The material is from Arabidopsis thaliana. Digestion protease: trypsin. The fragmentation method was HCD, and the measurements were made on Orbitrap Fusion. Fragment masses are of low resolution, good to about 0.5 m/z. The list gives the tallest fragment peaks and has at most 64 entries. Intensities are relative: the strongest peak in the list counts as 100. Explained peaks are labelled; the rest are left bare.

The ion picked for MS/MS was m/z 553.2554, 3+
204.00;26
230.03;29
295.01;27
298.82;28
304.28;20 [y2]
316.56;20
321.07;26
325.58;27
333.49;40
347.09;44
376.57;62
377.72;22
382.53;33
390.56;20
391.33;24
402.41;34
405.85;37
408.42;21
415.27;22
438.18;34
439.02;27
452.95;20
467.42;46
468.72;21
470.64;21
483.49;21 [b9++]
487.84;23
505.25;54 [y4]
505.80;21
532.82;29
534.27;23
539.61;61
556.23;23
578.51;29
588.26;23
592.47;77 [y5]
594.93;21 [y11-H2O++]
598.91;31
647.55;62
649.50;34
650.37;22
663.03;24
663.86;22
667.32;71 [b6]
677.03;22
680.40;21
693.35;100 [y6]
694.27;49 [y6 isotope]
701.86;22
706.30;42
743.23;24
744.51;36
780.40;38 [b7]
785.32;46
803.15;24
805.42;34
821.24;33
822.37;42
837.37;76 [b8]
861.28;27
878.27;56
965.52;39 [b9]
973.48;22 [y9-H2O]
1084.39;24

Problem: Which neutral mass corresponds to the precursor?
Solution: Evaluating 3 × (m/z − 1.00728) gives 1656.744 Da.

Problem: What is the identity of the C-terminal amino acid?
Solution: Residue: arginine (R).

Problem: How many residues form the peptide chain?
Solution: Peptide length = 15 residues.

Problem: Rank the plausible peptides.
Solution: ANEHSQLGQTSNSER, 99%

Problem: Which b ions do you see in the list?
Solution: b6, b7, b8 and b9.